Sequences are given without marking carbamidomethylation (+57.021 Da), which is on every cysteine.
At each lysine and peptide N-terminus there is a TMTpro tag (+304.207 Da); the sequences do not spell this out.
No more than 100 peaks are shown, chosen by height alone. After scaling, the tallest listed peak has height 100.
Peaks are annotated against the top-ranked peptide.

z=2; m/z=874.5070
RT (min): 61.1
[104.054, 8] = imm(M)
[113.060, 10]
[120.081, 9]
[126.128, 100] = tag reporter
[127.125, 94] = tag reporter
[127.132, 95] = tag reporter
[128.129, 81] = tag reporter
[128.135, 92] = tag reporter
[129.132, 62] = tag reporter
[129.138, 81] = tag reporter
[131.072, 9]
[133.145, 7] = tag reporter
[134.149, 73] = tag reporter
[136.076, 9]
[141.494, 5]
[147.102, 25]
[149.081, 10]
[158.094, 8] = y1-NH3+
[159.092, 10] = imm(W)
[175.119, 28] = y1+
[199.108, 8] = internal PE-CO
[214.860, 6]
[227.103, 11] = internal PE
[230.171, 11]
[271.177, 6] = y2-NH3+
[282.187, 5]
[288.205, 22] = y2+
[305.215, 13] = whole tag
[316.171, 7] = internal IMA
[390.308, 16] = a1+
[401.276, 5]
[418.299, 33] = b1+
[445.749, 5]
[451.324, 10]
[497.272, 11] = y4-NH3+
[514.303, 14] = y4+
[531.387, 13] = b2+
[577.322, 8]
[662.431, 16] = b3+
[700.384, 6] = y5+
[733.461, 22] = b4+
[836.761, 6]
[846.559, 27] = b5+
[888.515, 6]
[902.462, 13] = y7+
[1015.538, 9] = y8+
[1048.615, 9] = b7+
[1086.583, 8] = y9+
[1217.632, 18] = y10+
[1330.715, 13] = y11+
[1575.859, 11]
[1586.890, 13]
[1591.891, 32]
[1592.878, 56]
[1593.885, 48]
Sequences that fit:
- LIMALMAWPELR (99%)
Chemical formula: C75[13C]7H135N17[15N]2O18S2
Monoisotopic mass: 1746.9849 Da
Protein: Cxx1c protein (Rtl8c, Q9D6I0)
Species: Mus musculus
Measured neutral mass: 1746.999 Da
Order not shown by the fragments: M6-A7, P9-E10

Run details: Sample: Mus musculus. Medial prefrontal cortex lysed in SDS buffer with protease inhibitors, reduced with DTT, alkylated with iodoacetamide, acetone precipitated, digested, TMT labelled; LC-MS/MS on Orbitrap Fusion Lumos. Sample details: material: medial prefrontal cortex. Proteins were proteolysed with trypsin. Mass spectrometer: Orbitrap Fusion Lumos.